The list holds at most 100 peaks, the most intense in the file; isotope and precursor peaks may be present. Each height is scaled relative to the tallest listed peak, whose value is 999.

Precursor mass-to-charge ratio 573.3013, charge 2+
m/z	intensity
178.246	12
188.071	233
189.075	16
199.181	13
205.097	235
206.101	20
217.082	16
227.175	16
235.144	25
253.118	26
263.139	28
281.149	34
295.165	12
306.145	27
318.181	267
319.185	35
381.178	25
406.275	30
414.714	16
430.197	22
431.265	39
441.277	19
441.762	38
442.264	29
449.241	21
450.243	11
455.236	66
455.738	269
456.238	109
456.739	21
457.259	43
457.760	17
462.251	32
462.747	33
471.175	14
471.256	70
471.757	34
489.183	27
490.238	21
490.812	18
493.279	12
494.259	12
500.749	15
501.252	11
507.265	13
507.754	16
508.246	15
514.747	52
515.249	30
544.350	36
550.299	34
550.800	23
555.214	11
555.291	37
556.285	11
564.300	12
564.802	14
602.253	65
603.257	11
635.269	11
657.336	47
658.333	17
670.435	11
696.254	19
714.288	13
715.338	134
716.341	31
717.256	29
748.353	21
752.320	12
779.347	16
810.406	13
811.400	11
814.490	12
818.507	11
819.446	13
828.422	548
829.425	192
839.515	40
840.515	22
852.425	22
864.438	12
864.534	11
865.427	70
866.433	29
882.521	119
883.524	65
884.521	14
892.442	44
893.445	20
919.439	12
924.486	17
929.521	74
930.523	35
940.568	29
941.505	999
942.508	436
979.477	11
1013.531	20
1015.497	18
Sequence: SEDNRILLW
Confidence: 0.99
Mods: none
Elemental formula: C51H80N14O16
Theoretical neutral mass: 1144.5877 Da
Intensity explained: 60%
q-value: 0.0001
Protein's organism: Homo sapiens
Residues whose order the peaks leave open: S1-E2, N4-R5
Assignments:
199.181 → internal IL-CO
205.097 → y1
206.101 → y1+i
217.082 → b2
227.175 → internal IL
318.181 → y2
319.185 → y2+i
414.714 → b7(2+)
431.265 → y3
462.251 → b8-H2O(2+)
462.747 → b8-NH3(2+)
471.256 → b8(2+)
471.757 → b8(2+)+i
544.350 → y4
564.300 → precursor-H2O(2+)
564.802 → precursor-H2O(2+)+i
602.253 → b5
603.257 → b5+i
715.338 → b6
716.341 → b6+i
810.406 → b7-H2O
814.490 → y6
828.422 → b7
829.425 → b7+i
924.486 → b8-NH3
929.521 → y7
930.523 → y7+i
941.505 → b8
942.508 → b8+i

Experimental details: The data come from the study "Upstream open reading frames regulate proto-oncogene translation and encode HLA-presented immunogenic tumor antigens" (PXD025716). Species sampled: Homo sapiens. The sample: material: CD34-enriched hematopoietic progenitor cells from mobilized blood; clinical group: benign (no hematological malignancy); extract: HLA class I peptides (W6/32 immunoaffinity); method: nano-LC-MS/MS, Orbitrap Fusion Lumos, CID, positive. These peptides were analyzed without prior protease digestion. The peptide ions were fragmented by CID.